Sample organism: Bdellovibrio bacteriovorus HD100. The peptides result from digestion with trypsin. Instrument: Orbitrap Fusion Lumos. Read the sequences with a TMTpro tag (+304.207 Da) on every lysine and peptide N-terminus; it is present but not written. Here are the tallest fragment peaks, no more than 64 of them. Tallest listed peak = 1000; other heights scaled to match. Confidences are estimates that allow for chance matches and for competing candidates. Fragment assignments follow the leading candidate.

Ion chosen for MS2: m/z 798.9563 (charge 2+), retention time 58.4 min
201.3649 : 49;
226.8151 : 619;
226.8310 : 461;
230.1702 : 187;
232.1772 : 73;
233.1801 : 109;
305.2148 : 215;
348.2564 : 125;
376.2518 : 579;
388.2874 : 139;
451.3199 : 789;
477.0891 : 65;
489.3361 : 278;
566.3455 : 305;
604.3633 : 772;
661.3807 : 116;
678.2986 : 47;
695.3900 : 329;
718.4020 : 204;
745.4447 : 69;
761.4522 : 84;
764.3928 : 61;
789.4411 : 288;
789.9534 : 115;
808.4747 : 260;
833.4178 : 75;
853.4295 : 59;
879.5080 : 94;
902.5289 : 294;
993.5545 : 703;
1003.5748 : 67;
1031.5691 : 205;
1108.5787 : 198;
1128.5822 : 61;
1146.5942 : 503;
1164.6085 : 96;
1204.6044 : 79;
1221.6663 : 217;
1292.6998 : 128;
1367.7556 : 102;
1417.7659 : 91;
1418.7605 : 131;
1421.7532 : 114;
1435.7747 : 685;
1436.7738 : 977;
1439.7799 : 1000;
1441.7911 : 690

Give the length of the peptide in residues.
10 residues in total.

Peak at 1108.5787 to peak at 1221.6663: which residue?
Observed 113.0876, residue mass 113.0841, matched to leucine or isoleucine (L/I).

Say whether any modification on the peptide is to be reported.
The answer is no.

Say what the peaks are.
ion	m/z
y1	451.3199
y2	566.3455
y3	695.3900
y4	808.4747
y5	879.5080
y7	993.5545
y8	1108.5787
y9	1221.6663
b1	376.2518
b2	489.3361
b3	604.3633
b4	661.3807
b5	718.4020
b6	789.4411
b7	902.5289
b8	1031.5691
b9	1146.5942
b9-H2O	1128.5822
a1	348.2564
a6	761.4522
a8	1003.5748
p-H2O 2+	789.9534
intact tag	305.2148

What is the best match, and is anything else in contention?
ALDGGALEDK
Confidence in the match: secure, 99%
Close rivals: n/a

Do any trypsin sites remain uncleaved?
No site was missed.